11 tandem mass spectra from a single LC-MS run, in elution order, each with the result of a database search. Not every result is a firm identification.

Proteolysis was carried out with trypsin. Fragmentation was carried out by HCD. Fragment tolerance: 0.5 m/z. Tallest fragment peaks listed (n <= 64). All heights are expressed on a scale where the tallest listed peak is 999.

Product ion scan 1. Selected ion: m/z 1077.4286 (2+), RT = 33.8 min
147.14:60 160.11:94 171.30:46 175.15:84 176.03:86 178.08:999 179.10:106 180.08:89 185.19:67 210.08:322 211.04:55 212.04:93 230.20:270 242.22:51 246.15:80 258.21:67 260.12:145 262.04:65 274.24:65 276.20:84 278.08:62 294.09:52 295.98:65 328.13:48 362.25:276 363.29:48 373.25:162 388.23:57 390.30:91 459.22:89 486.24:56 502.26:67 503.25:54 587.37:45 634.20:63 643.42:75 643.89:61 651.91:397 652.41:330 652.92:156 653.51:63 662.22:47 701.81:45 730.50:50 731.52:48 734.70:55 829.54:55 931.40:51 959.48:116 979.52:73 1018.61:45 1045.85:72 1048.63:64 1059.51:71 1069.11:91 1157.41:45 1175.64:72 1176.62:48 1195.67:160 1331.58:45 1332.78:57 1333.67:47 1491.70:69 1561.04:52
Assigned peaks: y1 = 147.14, y2 = 276.20, y3 = 390.30, y9 = 979.52, y11 = 1195.67, y12 = 1332.78, b3 = 373.25, b4 = 502.26, b5 = 662.22, b7 = 959.48, b9 = 1175.64, b13 = 1491.70, y4-NH3 = 486.24, b9-H2O = 1157.41, b11-H2O = 1331.58, a2 = 230.20, a5 = 634.20, a7 = 931.40, a8 = 1018.61, b9 13C = 1176.62, y12 13C = 1333.67
Putative peptide: [+57.0215]-SLDEC[+57.0215]C[+57.0215]HSESSAAC[+57.0215]LNEK
Match confidence: medium, 65%
Neutral mass: 2152.843 Da

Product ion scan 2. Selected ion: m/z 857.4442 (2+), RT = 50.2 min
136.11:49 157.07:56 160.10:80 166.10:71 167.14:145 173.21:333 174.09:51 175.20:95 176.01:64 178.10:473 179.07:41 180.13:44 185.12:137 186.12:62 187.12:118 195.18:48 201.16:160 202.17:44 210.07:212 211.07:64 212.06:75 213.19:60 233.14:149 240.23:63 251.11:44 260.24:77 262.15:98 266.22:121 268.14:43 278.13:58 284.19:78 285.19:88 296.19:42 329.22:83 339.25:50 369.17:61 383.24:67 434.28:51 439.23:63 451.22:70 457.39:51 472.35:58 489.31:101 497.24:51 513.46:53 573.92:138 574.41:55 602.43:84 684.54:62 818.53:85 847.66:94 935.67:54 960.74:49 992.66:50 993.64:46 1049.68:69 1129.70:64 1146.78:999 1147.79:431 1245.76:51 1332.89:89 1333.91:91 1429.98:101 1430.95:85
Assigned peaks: y1 = 175.20, y3 = 329.22, y4 = 489.31, y5 = 602.43, y8 = 935.67, y9 = 992.66, y10 = 1049.68, y11 = 1146.78, y11++ = 573.92, y12 = 1245.76, y13 = 1332.89, y14 = 1429.98, b3 = 285.19, y4-NH3 = 472.35, y11-NH3 = 1129.70, b3-NH3 = 268.14, b5-H2O = 451.22, y11 13C = 1147.79, y13 13C = 1333.91, y14 13C = 1430.95
Putative peptide: VGQPSVPGGPVHLC[+57.0215]PGR
Match confidence: high, 99%
Cleavages seen: 11 of 16
Neutral mass: 1712.874 Da
Cleavage: one end was not made by the enzyme

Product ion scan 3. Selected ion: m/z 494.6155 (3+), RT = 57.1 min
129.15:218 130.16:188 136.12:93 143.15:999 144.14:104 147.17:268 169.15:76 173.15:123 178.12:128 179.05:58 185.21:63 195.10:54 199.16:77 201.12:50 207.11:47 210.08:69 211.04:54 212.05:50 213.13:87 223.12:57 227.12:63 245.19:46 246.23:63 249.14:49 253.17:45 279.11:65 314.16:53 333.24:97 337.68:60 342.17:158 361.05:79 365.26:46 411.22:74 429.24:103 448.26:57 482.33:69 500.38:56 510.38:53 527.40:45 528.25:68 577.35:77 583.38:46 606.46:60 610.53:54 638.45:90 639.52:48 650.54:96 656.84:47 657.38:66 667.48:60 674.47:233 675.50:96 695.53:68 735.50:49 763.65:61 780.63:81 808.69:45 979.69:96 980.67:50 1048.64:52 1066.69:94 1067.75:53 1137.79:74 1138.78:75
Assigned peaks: no assignments
Putative peptide: no reliable match
Neutral mass: 1480.825 Da

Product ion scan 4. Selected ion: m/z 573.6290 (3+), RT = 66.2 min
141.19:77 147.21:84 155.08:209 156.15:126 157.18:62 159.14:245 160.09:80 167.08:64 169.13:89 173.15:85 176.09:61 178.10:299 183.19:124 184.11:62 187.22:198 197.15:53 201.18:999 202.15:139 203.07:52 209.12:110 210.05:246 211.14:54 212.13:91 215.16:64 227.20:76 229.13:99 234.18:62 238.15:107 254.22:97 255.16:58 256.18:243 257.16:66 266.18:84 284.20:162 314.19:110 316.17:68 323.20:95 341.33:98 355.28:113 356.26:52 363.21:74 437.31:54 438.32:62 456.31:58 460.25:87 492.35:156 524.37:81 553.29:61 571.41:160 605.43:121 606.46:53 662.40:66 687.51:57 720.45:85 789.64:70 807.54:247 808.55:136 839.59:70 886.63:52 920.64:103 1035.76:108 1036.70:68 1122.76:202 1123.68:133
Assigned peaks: y1 = 147.21, y2 = 284.20, y3 = 355.28, y3++ = 178.10, y4 = 492.35, y5 = 605.43, y6 = 720.45, y7 = 807.54, y8 = 920.64, y9 = 1035.76, y10 = 1122.76, b2 = 229.13, y2-H2O = 266.18, a2 = 201.18, y5 13C = 606.46, y7 13C = 808.55, y9 13C = 1036.70, y10 13C = 1123.68
Putative peptide: DLPGTLSDLSDLHAHK
Match confidence: high, 99%
Cleavages seen: 11 of 15
Neutral mass: 1717.865 Da
Cleavage: one end was not made by the enzyme

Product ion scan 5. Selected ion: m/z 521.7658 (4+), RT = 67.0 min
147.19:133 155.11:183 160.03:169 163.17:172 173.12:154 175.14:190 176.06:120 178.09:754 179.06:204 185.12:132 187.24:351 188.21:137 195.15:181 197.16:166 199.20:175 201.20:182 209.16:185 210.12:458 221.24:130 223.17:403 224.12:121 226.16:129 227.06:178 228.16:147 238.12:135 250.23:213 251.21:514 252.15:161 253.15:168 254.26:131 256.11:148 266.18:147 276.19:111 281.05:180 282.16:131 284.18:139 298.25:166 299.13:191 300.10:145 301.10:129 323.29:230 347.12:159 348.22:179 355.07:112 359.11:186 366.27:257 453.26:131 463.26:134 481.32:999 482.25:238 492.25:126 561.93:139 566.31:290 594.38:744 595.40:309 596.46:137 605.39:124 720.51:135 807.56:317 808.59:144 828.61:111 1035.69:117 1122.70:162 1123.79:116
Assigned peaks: y1 = 147.19, y2 = 284.18, y3++ = 178.09, y5 = 605.39, y6 = 720.51, y7 = 807.56, y9 = 1035.69, y10 = 1122.70, y10++ = 561.93, b2 = 251.21, b3 = 366.27, b4 = 481.32, b5 = 594.38, b3-H2O = 348.22, b4-H2O = 463.26, a2 = 223.17, a4 = 453.26, b4 13C = 482.25, b5 13C = 595.40, y7 13C = 808.59, y10 13C = 1123.79
Putative peptide: HLDDLPGTLSDLSDLHAHK
Match confidence: high, 99%
Cleavages seen: 12 of 18
Neutral mass: 2083.034 Da
Cleavage: one end was not made by the enzyme

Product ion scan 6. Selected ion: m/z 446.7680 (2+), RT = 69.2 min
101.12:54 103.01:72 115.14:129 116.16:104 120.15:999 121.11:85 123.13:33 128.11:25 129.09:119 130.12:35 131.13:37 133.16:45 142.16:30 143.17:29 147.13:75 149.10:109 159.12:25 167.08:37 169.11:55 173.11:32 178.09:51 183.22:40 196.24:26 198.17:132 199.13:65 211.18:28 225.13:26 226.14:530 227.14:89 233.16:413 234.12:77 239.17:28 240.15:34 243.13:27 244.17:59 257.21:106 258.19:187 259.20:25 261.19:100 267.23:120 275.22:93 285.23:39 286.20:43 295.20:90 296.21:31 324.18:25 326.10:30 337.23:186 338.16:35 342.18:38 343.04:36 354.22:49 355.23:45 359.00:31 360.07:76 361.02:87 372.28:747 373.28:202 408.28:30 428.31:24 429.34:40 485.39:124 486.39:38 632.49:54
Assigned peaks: y1 = 147.13, y2 = 275.22, y3 = 372.28, y4 = 485.39, y5 = 632.49, b2 = 261.19, b3 = 408.28, y2-H2O = 257.21, y2-NH3 = 258.19, y3-H2O = 354.22, a2 = 233.16, imm F = 120.15, y3 13C = 373.28, y4 13C = 486.39
Putative peptide: IFFLPQK
Match confidence: high, 99%
Cleavages seen: 5 of 6
Neutral mass: 891.521 Da
Cleavage: one end was not made by the enzyme

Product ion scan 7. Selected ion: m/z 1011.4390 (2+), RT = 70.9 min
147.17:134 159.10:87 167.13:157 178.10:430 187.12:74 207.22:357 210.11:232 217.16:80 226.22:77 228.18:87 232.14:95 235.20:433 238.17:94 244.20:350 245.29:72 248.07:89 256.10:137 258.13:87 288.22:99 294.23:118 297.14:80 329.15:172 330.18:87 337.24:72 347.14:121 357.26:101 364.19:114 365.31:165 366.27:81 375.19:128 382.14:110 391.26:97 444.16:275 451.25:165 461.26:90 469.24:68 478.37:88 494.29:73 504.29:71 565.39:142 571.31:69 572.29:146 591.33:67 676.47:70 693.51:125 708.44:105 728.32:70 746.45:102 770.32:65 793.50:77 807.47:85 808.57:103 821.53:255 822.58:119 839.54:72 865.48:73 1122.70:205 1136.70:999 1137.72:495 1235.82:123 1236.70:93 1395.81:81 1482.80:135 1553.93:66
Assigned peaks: y1 = 147.17, y2 = 244.20, y3 = 391.26, y4 = 478.37, y5 = 565.39, y6 = 693.51, y7 = 808.57, y10 = 1136.70, y11 = 1235.82, y12 = 1395.81, y13 = 1482.80, y14 = 1553.93, b2 = 235.20, b3 = 382.14, b4 = 469.24, y2-H2O = 226.22, y4-NH3 = 461.26, y6-NH3 = 676.47, b2-H2O = 217.16, b3-H2O = 364.19, b4-H2O = 451.25, b7-NH3 = 770.32, a2 = 207.22, y10 13C = 1137.72, y11 13C = 1236.70
Putative peptide: SFFSASC[+57.0215]VPC[+57.0215]ADQSSFPK
Match confidence: high, 99%
Cleavages seen: 14 of 17
Neutral mass: 2020.863 Da
Cleavage: one end was not made by the enzyme

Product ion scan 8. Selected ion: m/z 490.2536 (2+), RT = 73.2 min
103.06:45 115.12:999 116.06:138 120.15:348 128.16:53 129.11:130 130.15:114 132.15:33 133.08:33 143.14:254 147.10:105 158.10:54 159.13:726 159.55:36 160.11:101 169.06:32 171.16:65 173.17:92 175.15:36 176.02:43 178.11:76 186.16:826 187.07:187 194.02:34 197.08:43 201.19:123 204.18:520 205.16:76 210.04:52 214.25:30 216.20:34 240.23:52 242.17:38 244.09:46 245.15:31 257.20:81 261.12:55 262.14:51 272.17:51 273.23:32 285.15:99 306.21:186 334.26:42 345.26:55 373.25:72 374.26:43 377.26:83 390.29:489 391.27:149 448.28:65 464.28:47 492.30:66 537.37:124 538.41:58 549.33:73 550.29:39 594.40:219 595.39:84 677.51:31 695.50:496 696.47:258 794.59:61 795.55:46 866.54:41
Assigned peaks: y1 = 147.10, y2 = 204.18, y3 = 390.29, y4 = 537.37, y5 = 594.40, y6 = 695.50, y7 = 794.59, b1 = 115.12, b2 = 186.16, b3 = 285.15, y1-H2O = 129.11, y3-NH3 = 373.25, a2 = 158.10, a3 = 257.20, imm F = 120.15, imm W = 159.13, y3 13C = 391.27, y4 13C = 538.41, y5 13C = 595.39, y6 13C = 696.47
Putative peptide: [+43.0058]-AAVTGFWGK
Match confidence: fairly high, 85%
Cleavages seen: 8 of 8
Neutral mass: 978.493 Da

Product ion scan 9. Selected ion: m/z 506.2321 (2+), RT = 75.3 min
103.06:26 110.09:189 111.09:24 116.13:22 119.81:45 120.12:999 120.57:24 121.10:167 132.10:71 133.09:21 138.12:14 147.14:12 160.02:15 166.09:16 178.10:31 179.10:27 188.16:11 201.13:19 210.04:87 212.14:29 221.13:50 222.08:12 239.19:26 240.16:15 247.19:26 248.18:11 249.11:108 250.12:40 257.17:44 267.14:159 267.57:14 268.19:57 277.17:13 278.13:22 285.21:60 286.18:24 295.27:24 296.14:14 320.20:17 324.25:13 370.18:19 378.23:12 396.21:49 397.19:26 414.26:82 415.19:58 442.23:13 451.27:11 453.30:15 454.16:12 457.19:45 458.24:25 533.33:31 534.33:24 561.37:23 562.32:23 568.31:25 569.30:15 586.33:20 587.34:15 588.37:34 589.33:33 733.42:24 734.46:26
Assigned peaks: y1 = 132.10, y2 = 247.19, y5 = 588.37, b2 = 295.27, b4 = 561.37, a2 = 267.14, a3 = 396.21, a4 = 533.33, imm H = 110.09
Putative peptide: FFEHFGDL
Match confidence: low, 50%
Neutral mass: 1010.450 Da

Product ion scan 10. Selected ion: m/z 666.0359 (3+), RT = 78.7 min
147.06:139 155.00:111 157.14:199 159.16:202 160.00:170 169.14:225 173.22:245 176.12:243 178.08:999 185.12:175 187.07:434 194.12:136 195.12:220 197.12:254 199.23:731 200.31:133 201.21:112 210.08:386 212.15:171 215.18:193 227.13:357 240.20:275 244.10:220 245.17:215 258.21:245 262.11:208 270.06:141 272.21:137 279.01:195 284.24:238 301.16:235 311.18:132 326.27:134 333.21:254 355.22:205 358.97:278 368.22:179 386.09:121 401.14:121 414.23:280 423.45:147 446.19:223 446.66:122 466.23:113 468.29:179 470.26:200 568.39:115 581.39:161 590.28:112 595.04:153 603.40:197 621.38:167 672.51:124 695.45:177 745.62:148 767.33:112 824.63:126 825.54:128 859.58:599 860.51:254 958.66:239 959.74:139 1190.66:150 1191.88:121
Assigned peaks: y1 = 147.06, y3 = 333.21, y4 = 446.19, y8 = 859.58, y9 = 958.66, b2 = 227.13, b3 = 355.22, b3++ = 178.08, b4 = 470.26, b8 = 824.63, y2-H2O = 258.21, a2 = 199.23, y8 13C = 860.51, y9 13C = 959.74
Putative peptide: LIQDPVTGLTVN[+0.9840]GQIIGEK
Match confidence: low, 60%
Runners-up: LIQDPVTGLTVNGQ[+0.9840]IIGEK (low, 40%)
Neutral mass: 1995.086 Da

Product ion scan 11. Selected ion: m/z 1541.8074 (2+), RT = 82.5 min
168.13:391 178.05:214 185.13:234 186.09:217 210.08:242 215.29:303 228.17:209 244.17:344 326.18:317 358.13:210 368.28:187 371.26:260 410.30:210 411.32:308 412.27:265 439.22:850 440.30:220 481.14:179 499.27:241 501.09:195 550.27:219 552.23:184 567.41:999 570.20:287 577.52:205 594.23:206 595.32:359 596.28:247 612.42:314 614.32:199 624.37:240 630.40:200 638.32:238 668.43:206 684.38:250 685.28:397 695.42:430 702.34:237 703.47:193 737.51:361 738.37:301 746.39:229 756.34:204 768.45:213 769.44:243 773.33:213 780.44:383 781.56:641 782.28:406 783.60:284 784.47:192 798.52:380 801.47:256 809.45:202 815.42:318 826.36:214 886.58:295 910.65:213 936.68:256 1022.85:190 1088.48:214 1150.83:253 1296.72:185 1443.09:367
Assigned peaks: y2 = 215.29, y6 = 684.38, y7 = 781.56, y9 = 1022.85, y11 = 1150.83, y13 = 1443.09, b2 = 185.13, b8 = 815.42, b9 = 886.58, b4-H2O = 368.28, b6-NH3 = 612.42, b8-NH3 = 798.52, b13-H2O = 1296.72, a3 = 244.17
Putative peptide: AISNNEADAVTLDGGLVYEAGLKPNNLKPV
Match confidence: fairly high, 90%
Cleavages seen: 9 of 29
Neutral mass: 3081.600 Da
Cleavage: one end was not made by the enzyme